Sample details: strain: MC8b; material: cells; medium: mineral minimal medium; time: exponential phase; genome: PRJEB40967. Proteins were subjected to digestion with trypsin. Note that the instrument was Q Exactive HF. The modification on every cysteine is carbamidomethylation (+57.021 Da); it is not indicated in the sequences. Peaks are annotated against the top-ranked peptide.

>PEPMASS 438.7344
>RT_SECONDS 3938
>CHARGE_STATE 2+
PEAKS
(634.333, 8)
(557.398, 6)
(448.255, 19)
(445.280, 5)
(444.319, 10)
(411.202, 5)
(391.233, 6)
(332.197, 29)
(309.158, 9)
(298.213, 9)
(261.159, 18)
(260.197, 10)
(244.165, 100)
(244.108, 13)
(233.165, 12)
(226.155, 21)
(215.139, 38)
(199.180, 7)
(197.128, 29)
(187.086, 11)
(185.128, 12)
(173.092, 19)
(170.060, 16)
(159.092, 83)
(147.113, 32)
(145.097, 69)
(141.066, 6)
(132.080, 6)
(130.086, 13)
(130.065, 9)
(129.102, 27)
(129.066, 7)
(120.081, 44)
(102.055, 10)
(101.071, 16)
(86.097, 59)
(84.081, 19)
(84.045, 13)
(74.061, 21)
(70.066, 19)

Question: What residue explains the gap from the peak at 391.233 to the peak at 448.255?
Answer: Here the gap is 57.022, a match for glycine (G) with its residue mass of 57.021.

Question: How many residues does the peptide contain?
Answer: 7 residues long.

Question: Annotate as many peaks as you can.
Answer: y(1) +K (147.113), y(2) +P (244.165), y(3) +F (391.233), y(4) +G (448.255), y(5) +W (634.333), y(1)-H2O (129.102), y(1)-NH3 (130.086), y(2)-H2O (226.155), y(5)-NH3²⁺ (309.158), b(3)-H2O (411.202), a(1) (102.055), a(2) (215.139), internal WG (244.108), P immonium (70.066), E-H2O immonium (84.045), K-NH3 immonium (84.081), L/I immonium (86.097), F immonium (120.081), W immonium (159.092)

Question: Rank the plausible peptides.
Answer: ELWGFPK
Confidence: highly likely
Runners-up: EIWGFPK, less likely
I/L variants: identical fragment masses.

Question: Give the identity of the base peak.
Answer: The identity of the m/z 244.165 peak is y(2): the last 2 residues (PK), charge 1+.

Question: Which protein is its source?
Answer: Acetoacetate decarboxylase (adc, N0B5W6, Hyphomicrobium denitrificans), residues 110 to 116.